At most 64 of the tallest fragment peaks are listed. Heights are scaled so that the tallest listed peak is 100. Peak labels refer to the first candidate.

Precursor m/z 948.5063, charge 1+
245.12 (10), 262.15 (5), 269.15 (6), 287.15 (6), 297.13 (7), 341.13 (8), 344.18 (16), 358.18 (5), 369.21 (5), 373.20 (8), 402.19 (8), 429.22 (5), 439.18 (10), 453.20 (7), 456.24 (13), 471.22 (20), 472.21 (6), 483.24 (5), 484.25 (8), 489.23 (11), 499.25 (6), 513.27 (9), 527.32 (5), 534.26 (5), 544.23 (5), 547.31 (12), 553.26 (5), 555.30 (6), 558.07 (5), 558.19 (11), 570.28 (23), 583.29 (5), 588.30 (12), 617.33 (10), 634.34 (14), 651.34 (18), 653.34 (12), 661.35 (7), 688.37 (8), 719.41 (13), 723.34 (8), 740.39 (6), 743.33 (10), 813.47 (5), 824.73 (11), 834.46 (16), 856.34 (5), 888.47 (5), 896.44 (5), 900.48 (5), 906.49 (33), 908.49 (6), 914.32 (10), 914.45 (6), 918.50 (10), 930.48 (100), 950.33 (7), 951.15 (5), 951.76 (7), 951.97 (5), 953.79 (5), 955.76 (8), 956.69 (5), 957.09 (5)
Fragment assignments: y2 = 262.15; y5 = 547.31; y6 = 634.34; y8 = 834.46; b4 = 402.19; b5 = 489.23; b6 = 588.30; y6-17 = 617.33; b5-18 = 471.22; b5-17 = 472.21; b6-18 = 570.28; precursor-18 = 930.48; int. SSVV = 373.20
Top hit: NSISSVVSR
Assignment confidence: high
Elemental formula: C38H69N13O15
Explained intensity: 38%
Bonds covered: 6 of 8
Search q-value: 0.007
Species: Homo sapiens
Neutral mass: 947.499 Da
Stretches of unproven order: S2-I3, S8-R9

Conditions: Sample organism: Homo sapiens. Recorded for this sample: material: pleural effusion cells; clinical group: epithelioid malignant pleural mesothelioma; extract: HLA class I peptides (W6/32 immunoprecipitation). The peptides under study were measured in the absence of a protease digestion step. These spectra were measured on Bruker Daltonics timsTOF series.